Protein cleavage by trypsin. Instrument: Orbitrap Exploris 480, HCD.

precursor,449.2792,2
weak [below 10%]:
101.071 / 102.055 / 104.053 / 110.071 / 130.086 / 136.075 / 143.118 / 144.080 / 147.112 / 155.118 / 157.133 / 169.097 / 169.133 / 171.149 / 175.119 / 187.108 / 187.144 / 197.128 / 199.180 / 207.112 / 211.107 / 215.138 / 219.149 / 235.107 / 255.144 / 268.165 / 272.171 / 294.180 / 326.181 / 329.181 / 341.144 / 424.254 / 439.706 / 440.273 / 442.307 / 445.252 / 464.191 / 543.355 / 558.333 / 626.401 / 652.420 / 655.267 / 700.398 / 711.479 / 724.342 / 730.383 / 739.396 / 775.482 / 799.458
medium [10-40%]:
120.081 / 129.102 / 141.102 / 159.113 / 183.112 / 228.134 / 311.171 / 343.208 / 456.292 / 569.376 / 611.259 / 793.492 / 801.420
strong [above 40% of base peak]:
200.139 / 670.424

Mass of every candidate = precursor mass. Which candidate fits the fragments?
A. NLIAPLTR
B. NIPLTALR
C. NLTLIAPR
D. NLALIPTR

Option C: NLTLIAPR. b and y ions matched: 3 for A, 3 for B, 8 for C and 3 for D.

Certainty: confident
Fragment matches: 670.424: y6+ | 200.139: a2+ | 569.376: y5+ | 456.292: y4+ | 228.134: b2+ | 343.208: y3+ | 311.171: b3-H2O+ | 141.102: internal-AP-CO | 197.128: internal-LT-H2O | 215.138: internal-LT | 255.144: y2-NH3+ | 187.144: internal-LT-CO | 175.119: y1+ | 329.181: b3+ | 169.097: internal-AP | 272.171: y2+ | 440.273: precursor-H2O++ | 424.254: b4-H2O+ | 211.107: b2-NH3+ | 326.181: y3-NH3+